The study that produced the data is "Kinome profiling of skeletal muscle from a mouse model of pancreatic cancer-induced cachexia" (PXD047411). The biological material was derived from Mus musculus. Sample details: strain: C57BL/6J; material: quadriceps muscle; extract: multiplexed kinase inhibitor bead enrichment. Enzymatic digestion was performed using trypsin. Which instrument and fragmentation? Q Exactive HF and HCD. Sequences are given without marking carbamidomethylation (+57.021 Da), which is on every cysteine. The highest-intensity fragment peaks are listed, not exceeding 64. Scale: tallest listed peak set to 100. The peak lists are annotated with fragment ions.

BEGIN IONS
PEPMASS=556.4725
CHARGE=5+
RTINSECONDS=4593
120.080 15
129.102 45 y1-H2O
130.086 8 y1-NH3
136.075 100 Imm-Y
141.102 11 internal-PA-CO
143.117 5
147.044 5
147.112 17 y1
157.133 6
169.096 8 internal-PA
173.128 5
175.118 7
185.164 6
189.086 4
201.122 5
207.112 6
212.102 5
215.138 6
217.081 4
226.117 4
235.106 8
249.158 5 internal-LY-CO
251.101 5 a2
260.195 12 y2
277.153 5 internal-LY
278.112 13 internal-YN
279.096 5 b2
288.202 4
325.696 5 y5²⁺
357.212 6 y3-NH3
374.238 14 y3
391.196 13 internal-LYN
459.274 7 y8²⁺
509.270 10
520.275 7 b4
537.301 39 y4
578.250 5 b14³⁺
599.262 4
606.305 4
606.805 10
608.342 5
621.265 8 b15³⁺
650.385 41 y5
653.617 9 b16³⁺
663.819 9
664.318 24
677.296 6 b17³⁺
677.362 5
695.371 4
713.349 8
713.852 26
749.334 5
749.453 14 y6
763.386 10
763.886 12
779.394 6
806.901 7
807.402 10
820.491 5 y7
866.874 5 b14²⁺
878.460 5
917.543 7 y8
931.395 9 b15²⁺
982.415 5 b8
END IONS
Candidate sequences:
#1 YDKIEDM(ox)AMMTHLHEPAVLYNLK - fairly high
#2 YDKIEDMAM(ox)MTHLHEPAVLYNLK - very low
#3 YDKIEDMAMM(ox)THLHEPAVLYNLK - very low
The doubt is over which residue is modified.
Chemical formula: C123H192N30O37S3
Theoretical neutral mass: 2777.3227 Da
Error: +1.2 ppm
Matched intensity: 63%
Backbone bonds with an ion: 12 of 22
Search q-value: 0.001
Observed mass: 2777.326 Da
Order not shown by the fragments: Y1-D2, K3-I4, E5-A8, M9-H14